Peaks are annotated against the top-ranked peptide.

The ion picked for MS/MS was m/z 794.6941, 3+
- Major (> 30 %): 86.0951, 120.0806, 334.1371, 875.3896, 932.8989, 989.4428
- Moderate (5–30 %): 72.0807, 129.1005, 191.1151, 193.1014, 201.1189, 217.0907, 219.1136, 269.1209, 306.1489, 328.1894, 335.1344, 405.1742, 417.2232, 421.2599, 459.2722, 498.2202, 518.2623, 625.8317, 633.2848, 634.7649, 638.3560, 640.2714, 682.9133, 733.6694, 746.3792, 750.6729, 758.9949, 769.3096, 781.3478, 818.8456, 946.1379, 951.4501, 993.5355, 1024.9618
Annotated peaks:
* 421.2599 = y3 +VFR
* 640.2714 = y11^2+
* 769.3096 = y13^2+ +EE
* 818.8456 = y14^2+ +V
* 875.3896 = y15^2+ +L
* 932.8989 = y16^2+ +D
* 989.4428 = y17^2+ +L
* 1024.9618 = y18^2+ +A
* 334.1371 = b3 +ADF
* 405.1742 = b4 +A
* 518.2623 = b5 +L
* 633.2848 = b6 +D
* 746.3792 = b7 +L
* 306.1489 = a3
* 191.1151 = FA-CO internal
* 219.1136 = FA internal
* 72.0807 = Imm-V
* 86.0951 = Imm-L/I
* 120.0806 = Imm-F
Ranked matches:
* ADFALDLVEEGGEHEM[Oxidation]SDVFR (probable, 90%)
Modifications: oxidation on M16; Organism: Haloferax mediterranei; Order taken from the database: A1-F3, G11-D18, V19-R21

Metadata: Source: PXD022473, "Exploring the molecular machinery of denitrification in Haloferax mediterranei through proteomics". The sample material stems from Haloferax mediterranei ATCC 33500. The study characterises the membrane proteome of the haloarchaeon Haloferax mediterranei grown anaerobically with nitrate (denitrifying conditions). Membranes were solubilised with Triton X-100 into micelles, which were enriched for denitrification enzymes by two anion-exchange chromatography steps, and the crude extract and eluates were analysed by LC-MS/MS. The sample: strain: R-4 (ATCC 33500); material: membrane fraction (detergent micelles); genotype: wild type; treatment: anaerobic with 50 mM nitrate (denitrifying); time: 6 days anaerobic incubation; medium: 20% salt water with 0.5% yeast extract; extract: Triton X-100 solubilised membrane proteins; method: reversed-phase peptide LC, positive ESI QTOF, Auto MS/MS. The protease used was trypsin. Fragmentation technique: CID.